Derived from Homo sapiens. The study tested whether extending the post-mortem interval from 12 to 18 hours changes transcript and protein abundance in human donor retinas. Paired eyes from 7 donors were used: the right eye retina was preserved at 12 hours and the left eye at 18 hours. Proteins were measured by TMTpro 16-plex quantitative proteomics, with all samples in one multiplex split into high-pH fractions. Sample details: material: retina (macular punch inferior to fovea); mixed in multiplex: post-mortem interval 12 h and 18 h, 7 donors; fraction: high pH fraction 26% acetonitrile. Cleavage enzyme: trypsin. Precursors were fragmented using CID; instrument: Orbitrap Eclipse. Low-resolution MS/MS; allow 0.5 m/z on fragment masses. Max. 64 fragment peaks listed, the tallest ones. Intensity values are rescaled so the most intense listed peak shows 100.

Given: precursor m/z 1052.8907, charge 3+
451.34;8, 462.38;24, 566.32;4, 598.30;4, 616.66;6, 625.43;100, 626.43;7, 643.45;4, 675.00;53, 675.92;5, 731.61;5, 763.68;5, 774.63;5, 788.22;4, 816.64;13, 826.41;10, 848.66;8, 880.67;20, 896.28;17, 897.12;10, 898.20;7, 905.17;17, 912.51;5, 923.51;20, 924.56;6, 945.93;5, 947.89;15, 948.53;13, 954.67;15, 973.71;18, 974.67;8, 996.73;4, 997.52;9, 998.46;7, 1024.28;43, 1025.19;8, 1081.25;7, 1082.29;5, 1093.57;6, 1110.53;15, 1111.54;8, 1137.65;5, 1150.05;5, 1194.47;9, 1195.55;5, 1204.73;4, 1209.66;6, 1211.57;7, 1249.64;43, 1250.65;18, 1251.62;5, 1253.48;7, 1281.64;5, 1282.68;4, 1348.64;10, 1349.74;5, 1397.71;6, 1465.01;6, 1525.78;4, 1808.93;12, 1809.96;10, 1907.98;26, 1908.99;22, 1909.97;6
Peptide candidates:
  NIQVDEANLLTWQGLIVPDNPPYDK(tmtpro) (prob. 99%)
Monoisotopic mass: 3155.6464 Da | Precursor mass error: +1.2 ppm | From protein: Ubiquitin-conjugating enzyme E2 L3 (UBE2L3, P68036) | Location: 24-48 | Species: Homo sapiens | Precursor neutral mass: 3155.650 Da | Order not shown by the fragments: N1-A7, N8-L9, G14-L15, P18-N20, P22-Y23
Fragment annotation: 451.34 y1+; 462.38 y5++; 566.32 y2+; 625.43 y8++; 675.00 y9++; 731.61 y10++; 816.64 y12++; 826.41 y4+; 848.66 b15++; 880.67 y13++; 905.17 b16++; 923.51 y5+; 924.56 y5+ M+1; 954.67 b17++; 973.71 y14++; 997.52 b9+; 998.46 b9+ M+1; 1024.28 y15++; 1093.57 b10-NH3+; 1110.53 b10+; 1111.54 b10+ M+1; 1194.47 y18++; 1211.57 b11+; 1249.64 y8+; 1250.65 y8+ M+1; 1348.64 y9+; 1349.74 y9+ M+1; 1397.71 b12+; 1525.78 b13+; 1808.93 b16+; 1809.96 b16+ M+1; 1907.98 b17+; 1908.99 b17+ M+1